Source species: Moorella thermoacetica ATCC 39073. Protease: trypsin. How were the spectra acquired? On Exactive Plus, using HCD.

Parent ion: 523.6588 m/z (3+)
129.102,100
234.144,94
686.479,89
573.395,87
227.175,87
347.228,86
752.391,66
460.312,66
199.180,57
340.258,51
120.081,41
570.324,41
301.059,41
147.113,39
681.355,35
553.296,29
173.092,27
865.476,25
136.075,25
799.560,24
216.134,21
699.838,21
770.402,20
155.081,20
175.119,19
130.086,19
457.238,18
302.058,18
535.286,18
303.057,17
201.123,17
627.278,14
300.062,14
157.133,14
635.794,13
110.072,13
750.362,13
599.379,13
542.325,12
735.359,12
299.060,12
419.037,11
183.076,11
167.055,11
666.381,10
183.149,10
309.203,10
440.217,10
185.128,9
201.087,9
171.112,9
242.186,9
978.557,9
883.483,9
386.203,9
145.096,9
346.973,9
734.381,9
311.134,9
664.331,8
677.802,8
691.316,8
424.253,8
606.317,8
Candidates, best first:
#1 EALKEQALLLILSK	high
Molecular formula: C72H129N17O21; Error: -0.2 ppm; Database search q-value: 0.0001; Stretches of unproven order: E1-A2, L3-A7
Explained peaks:
| m/z | ion |
|---|---|
| 129.102 | y1-H2O |
| 130.086 | y1-NH3 |
| 147.113 | y1 |
| 157.133 | int(AL-CO) |
| 173.092 | a2 |
| 183.076 | b2-H2O |
| 185.128 | int(AL) |
| 199.180 | int(LL-CO) |
| 201.087 | b2 |
| 201.123 | int(LS) |
| 216.134 | y2-H2O |
| 227.175 | int(LL) |
| 234.144 | y2 |
| 242.186 | int(LK) |
| 340.258 | int(LLL) |
| 347.228 | y3 |
| 386.203 | int(KEQ) |
| 424.253 | b4-H2O |
| 457.238 | int(KEQA) |
| 460.312 | y4 |
| 553.296 | b5-H2O |
| 573.395 | y5 |
| 681.355 | b6-H2O |
| 686.479 | y6 |
| 752.391 | b7-H2O |
| 770.402 | b7 |
| 799.560 | y7 |
| 865.476 | b8-H2O |
| 883.483 | b8 |
| 978.557 | b9-H2O |